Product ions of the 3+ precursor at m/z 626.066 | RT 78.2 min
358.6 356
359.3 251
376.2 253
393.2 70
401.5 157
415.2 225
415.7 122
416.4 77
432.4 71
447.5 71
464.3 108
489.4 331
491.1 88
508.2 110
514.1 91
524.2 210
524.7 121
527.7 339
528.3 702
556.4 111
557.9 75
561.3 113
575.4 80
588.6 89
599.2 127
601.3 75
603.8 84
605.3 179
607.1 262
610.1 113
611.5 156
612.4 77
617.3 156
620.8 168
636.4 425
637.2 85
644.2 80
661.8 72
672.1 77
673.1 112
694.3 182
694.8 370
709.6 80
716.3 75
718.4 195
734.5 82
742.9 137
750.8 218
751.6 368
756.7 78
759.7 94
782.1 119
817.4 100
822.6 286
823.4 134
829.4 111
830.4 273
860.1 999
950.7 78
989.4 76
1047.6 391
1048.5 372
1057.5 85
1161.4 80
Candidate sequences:
- (+229.16)-K(+229.16)EIPQWFIK(+229.16) (99%)
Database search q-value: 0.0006
From protein: Leucine--tRNA ligase (leuS, Q8XBN8)
Species: Escherichia coli
Marked peaks: 376.2 [y1], 415.2 [b3^2+], 464.3 [b4^2+], 489.4 [y2], 524.2 [y6^2+], 528.3 [b5^2+], 636.4 [y3], 637.2 [y3 iso1], 694.8 [b7^2+], 716.3 [b2], 750.8 [b8^2+], 822.6 [y4], 823.4 [y4 iso1], 829.4 [b3], 950.7 [y5], 1047.6 [y6]

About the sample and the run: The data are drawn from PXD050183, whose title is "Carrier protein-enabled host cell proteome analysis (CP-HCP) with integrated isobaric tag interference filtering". Species sampled: Escherichia coli. DH5-alpha E. coli grown in LB, lysed, trypsin-digested, TMT-labelled and multiplexed with varying carrier proteome and BSA; analysed on Orbitrap Fusion by data-dependent MS2 or SPS-MS3 with real-time search. Conditions of this sample: strain: DH5-alpha; material: cell lysate digest; medium: LB broth. The enzyme used for digestion was trypsin. Fragmentation by CID; spectra measured on Orbitrap Fusion. Low-resolution MS/MS; allow 0.5 m/z on fragment masses.